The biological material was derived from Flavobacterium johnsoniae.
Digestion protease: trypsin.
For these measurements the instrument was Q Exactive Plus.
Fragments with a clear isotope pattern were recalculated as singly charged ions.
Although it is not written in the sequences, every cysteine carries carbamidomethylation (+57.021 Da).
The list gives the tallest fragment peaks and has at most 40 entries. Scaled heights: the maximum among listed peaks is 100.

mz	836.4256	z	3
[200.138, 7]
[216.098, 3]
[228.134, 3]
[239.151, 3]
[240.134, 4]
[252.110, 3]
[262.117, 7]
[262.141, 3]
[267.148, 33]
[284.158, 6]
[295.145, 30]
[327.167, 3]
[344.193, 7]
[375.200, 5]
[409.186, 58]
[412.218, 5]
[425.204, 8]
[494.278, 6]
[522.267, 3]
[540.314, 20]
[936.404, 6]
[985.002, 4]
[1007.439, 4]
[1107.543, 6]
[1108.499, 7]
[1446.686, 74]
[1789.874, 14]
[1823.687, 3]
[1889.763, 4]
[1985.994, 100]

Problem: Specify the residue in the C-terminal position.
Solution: Lysine, i.e. K.

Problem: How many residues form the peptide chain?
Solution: Peptide length = 21 residues.

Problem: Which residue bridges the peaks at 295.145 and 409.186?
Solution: The two peaks differ by 114.041; this matches asparagine (N), residue mass 114.043.

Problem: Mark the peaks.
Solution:
200.14,internal NL-CO
216.10,internal SQ
228.13,internal NL
262.12,internal FN
262.14,y2
267.15,a2
284.16,internal PVS
295.15,b2
344.19,internal SQK
375.20,internal FNL
409.19,b3
412.22,internal PVSQ
425.20,y3
494.28,a4
522.27,b4
540.31,internal PVSQK
936.40,y7
985.00,y17-NH3^2
1007.44,y8
1108.50,y9
1446.69,y12
1789.87,y15
1985.99,y17

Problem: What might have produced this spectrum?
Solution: FFNLPVSQKPIQTANSFYYDK
Confidence: very high
Other contenders: none

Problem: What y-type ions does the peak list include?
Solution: y2, y3, y7, y8, y9, y12, y15 and y17.